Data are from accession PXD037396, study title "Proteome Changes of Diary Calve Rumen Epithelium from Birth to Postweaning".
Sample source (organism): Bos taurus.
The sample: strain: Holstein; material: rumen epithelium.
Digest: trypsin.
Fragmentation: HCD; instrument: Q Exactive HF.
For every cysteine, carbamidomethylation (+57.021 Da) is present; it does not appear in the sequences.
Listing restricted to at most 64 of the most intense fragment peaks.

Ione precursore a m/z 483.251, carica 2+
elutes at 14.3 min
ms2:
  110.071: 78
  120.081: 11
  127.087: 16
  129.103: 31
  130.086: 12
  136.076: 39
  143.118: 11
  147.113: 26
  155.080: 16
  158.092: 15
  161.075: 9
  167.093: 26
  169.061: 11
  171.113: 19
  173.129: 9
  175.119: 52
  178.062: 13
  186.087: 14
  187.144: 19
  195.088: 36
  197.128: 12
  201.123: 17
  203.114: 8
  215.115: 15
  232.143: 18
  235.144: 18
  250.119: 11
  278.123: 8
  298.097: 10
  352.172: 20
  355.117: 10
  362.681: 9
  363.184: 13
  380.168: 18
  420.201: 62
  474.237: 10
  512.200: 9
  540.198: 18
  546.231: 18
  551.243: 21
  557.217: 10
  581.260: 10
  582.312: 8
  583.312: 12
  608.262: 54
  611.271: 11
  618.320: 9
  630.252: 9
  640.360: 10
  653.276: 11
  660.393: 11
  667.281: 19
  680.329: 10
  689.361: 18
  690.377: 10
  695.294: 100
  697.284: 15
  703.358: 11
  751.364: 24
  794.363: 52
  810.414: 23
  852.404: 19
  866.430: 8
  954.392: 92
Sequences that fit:
1. LTAVESSMK (90%)
Mods: none; Formula: C40H72N10O15S; Calculated monoisotopic mass: 964.4899 Da; Share of listed intensity explained: 13%; Bond coverage: 5 of 8; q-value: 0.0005; Protein match: Enhancer of mRNA-decapping protein 4 (EDC4, E1BJH1); Position in protein: 1073-1081; Organism: Bos taurus
Peak assignments: 147.113 y1; 581.260 y5; 680.329 y6; 751.364 y7; 852.404 y8; 129.103 y1-H2O; 130.086 y1-NH3; 197.128 b2-H2O; 583.312 b6-H2O; 187.144 a2
Further peaks fit a co-eluting peptide: IGQGHCVSGMGMGR, charge 3, m/z 482.88; its peaks: 171.113 b2; 175.119 y1; 420.201 y4; 551.243 y5; 608.262 y6; 695.294 y7; 794.363 y8; 954.392 y9